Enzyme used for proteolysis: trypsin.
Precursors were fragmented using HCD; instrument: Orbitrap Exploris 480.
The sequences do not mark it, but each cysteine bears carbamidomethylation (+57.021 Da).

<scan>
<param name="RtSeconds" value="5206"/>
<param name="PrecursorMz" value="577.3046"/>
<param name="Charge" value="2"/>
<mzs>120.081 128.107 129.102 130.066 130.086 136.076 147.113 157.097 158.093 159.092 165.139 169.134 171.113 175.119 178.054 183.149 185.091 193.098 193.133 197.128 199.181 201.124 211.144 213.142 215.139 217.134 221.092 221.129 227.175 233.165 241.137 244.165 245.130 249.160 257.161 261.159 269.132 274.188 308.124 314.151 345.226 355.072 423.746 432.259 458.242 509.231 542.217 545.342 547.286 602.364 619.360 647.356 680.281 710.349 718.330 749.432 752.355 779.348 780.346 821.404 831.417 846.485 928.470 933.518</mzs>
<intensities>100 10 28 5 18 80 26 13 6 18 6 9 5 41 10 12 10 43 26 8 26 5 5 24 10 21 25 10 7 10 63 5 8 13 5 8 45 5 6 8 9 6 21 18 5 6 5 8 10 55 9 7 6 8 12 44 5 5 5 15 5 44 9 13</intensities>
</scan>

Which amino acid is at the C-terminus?
R = arginine.

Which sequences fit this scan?
GYSPFGSLVAR 95%

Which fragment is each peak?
{"y1 +R": 175.119, "y3 +VA": 345.226, "y5 +SL": 545.342, "y6 +G": 602.364, "y7 +F": 749.432, "y8 +P": 846.485, "y8²⁺": 423.746, "y9 +S": 933.518, "b2 +GY": 221.092, "b3 +S": 308.124, "y1-NH3": 158.093, "a2": 193.098, "int SP-CO": 157.097, "int VA": 171.113, "int SP": 185.091, "int SL": 201.124, "int PF-CO": 217.134, "int PF": 245.130, "imm F": 120.081, "imm Y": 136.076}

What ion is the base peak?
The m/z 120.081 peak is imm F, meaning the immonium ion of phenylalanine.

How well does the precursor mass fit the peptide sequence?
theoretical_mz=577.3037; error=+1.6 ppm.